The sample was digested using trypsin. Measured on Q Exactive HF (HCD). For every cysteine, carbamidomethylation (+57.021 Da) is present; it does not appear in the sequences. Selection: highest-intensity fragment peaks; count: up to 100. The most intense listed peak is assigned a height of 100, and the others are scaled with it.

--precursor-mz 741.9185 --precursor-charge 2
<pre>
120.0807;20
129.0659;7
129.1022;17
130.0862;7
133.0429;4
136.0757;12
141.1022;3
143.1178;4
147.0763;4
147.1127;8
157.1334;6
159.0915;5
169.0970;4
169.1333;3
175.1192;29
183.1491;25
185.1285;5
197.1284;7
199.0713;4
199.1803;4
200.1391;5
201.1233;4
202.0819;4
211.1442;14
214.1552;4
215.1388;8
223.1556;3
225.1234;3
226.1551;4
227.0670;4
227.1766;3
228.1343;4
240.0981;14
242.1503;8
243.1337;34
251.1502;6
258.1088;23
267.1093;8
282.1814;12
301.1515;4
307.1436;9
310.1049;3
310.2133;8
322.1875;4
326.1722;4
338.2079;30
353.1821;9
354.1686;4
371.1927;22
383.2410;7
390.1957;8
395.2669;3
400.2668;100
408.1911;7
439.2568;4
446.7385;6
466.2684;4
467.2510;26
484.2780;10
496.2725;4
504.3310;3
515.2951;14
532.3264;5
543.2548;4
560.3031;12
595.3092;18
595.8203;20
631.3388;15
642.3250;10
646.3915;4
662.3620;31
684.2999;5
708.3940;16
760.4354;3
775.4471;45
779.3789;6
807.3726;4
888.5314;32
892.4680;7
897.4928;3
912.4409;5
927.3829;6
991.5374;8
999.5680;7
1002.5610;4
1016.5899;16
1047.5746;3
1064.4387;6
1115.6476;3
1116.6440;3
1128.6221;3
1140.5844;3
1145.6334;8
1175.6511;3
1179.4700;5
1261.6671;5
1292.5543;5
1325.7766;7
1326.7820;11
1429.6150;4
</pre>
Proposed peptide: [Gln->pyro-Glu]-QLLEQLLFDPKR
Confidence: very strong, 99%
PTMs: cyclisation to pyroglutamate on the N-terminus
Bonds covered: 9 of 11
Observed mass: 1481.822 Da
Residues whose order the peaks leave open: Q1-L2, P10-K11
Marked peaks: 120.08 = immonium F, 175.12 = y1, 197.13 = a2, 199.18 = internal-LL-CO, 214.16 = internal-QL-CO, 215.14 = internal-LE-CO, 225.12 = b2, 226.16 = internal-PK, 227.18 = internal-LL, 240.10 = internal-EQ-H2O, 242.15 = internal-QL, 243.13 = internal-LE, 258.11 = internal-EQ, 310.21 = a3, 338.21 = b3, 353.18 = internal-LEQ-H2O, 371.19 = internal-LEQ, 383.24 = y3-NH3, 400.27 = y3, 439.26 = a4, 467.25 = b4, 484.28 = internal-LLEQ, 515.30 = y4, 595.31 = b5, 662.36 = y5, 708.39 = b6, 775.45 = y6, 888.53 = y7, 999.57 = y8-NH3, 1016.59 = y8, 1145.63 = y9